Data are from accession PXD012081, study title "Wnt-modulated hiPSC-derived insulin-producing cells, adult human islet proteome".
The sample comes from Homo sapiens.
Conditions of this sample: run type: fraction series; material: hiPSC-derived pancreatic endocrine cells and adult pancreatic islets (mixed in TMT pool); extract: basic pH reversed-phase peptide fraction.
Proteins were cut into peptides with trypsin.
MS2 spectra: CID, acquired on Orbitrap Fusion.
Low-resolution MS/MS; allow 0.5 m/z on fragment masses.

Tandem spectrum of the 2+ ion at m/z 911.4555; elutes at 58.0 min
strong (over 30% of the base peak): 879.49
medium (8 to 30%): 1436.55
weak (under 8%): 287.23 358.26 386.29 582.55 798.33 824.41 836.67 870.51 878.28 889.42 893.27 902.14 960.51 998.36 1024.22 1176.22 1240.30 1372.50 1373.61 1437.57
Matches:
1) [TMT6plex]-GVPVSEAEC[Carbamidomethyl]TAM[Oxidation]GLR | 90%
Formula: C72[13C]4H129N20[15N]O26S2; Precursor mass error: +0.0 ppm; Cleavages seen: 3 of 14; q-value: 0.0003; Residues whose order the peaks leave open: G1-V2, P3-E6, A7-E8, C9-R15
Fragment matches: 1436.55 is y(13), 386.29 is b(2), 798.33 is b(6), 998.36 is b(8), 358.26 is a(2), 1437.57 is y(13) iso1